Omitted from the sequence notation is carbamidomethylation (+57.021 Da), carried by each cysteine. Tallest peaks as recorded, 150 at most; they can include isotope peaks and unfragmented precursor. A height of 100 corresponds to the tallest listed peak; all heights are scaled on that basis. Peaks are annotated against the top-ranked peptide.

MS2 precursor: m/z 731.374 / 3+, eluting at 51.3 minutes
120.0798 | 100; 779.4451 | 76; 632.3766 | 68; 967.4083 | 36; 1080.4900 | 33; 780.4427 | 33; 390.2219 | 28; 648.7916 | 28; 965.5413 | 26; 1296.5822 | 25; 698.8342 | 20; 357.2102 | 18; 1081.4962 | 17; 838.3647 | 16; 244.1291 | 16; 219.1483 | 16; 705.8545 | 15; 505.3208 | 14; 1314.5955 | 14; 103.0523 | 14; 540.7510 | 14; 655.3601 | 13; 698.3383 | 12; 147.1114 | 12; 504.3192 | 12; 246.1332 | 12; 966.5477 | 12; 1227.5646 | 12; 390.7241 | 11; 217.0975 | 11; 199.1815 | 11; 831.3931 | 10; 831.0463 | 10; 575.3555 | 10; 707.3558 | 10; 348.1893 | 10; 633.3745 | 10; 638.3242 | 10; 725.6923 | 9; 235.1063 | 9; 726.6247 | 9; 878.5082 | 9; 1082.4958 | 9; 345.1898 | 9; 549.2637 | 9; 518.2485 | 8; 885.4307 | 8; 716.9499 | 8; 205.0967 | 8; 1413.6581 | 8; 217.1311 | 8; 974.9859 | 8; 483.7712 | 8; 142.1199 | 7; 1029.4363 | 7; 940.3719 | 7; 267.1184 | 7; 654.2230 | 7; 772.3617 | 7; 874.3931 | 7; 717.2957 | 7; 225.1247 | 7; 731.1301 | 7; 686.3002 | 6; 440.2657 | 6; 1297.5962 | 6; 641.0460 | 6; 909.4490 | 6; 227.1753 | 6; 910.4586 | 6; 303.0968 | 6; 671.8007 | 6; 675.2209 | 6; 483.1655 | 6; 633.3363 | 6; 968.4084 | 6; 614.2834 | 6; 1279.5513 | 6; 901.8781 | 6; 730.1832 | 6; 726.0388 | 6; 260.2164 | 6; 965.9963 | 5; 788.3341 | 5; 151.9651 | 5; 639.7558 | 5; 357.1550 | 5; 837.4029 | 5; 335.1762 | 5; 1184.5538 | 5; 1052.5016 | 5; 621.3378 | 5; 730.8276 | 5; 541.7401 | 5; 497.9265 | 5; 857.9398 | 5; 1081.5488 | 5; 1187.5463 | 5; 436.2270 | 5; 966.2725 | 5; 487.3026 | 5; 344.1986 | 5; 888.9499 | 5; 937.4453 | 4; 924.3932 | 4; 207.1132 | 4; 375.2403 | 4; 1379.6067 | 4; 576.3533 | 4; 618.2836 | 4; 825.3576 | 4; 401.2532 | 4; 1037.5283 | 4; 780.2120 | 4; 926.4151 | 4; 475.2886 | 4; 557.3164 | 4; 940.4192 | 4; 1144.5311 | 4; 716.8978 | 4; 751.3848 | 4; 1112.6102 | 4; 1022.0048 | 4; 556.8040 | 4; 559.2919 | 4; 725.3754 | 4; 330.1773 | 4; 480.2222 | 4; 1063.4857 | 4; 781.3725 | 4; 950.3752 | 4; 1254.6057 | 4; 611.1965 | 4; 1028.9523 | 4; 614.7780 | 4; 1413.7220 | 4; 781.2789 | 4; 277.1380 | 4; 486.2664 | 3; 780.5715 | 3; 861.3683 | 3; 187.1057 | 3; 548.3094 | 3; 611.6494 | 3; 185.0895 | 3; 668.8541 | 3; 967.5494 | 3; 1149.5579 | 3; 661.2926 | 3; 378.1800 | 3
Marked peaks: 120.0798 imm(F), 147.1114 y1, 187.1057 int SV, 205.0967 int FG, 207.1132 int FS-28, 217.0975 int FS-18, 235.1063 int FS, 244.1291 b2, 330.1773 int LFS-18, 348.1893 int LFS, 357.2102 b3, 390.2219 y7(2+), 390.7241 y7(2+) 13C, 504.3192 y4, 540.7510 b10(2+), 556.8040 y10(2+), 575.3555 y5, 576.3533 y5 13C, 614.2834 b11(2+), 632.3766 y6, 633.3745 y6 13C, 648.7916 b12-18(2+), 668.8541 y12-18(2+), 698.3383 b13-18(2+), 698.8342 b13-18(2+) 13C, 725.3754 parent-18(3+), 725.6923 parent-17(3+), 779.4451 y7, 780.4427 y7 13C, 838.3647 b8, 878.5082 y8, 909.4490 y17-18(2+), 965.5413 y9, 965.9963 y18-18(2+), 966.5477 y9 13C, 967.4083 b9, 967.5494 y9 13C2, 968.4084 b9 13C, 974.9859 y18(2+), 1052.5016 a10, 1080.4900 b10, 1081.4962 b10 13C, 1082.4958 b10 13C2, 1112.6102 y10, 1227.5646 b11, 1296.5822 b12-18, 1297.5962 b12-18 13C, 1314.5955 b12, 1413.6581 b13
Putative IDs:
1. [Carbamyl]-TVIGDHGDELFSVFGAPFLK 60%
Measured neutral mass: 2191.100 Da

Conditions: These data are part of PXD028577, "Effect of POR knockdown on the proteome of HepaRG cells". Species sampled: Homo sapiens. Recorded for this sample: strain: HepaRG; material: differentiated HepaRG cells; genotype: vector control. For digestion, trypsin was used. Instrument used: 6550 iFunnel Q-TOF LC/MS.